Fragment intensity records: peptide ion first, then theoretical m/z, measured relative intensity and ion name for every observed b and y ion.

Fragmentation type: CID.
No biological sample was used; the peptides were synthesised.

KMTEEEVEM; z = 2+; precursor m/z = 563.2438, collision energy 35
260.143 (2) <b2>
279.101 (16) <y2>
361.190 (3) <b3>
378.169 (6) <y3>
424.197 (4) <b7++>
488.718 (30) <b8++>
490.233 (7) <b4>
507.212 (7) <y4>
619.276 (10) <b5>
636.255 (4) <y5>
748.318 (17) <b6>
765.297 (3) <y6>
847.387 (76) <b7>
866.345 (3) <y7>
976.429 (100) <b8>

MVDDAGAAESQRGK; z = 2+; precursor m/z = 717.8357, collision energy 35
231.116 (10) <b2>
346.143 (8) <b3>
360.235 (10) <y3>
388.206 (2) <y7++>
423.725 (3) <y8++>
452.236 (8) <y9++>
461.170 (21) <b4>
487.754 (39) <y10++>
488.294 (25) <y4>
532.207 (7) <b5>
545.268 (50) <y11++>
575.326 (68) <y5>
589.229 (7) <b6>
602.781 (67) <y12++>
616.272 (4) <b12++>
644.783 (2) <b13++>
652.315 (20) <y13++>
660.266 (13) <b7>
704.369 (53) <y6>
731.303 (4) <b8>
775.406 (86) <y7>
846.443 (34) <y8>
860.345 (10) <b9>
903.464 (100) <y9>
947.378 (2) <b10>
974.501 (63) <y10>
1075.436 (2) <b11>
1089.528 (11) <y11>
1204.555 (26) <y12>
1231.537 (11) <b12>
1288.559 (5) <b13>
1303.624 (1) <y13>

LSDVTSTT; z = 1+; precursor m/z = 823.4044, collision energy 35
316.150 (7) <b3>
409.193 (13) <y4>
415.219 (10) <b4>
508.261 (5) <y5>
516.266 (38) <b5>
603.298 (38) <b6>
623.288 (10) <y6>
704.346 (100) <b7>
710.320 (1) <y7>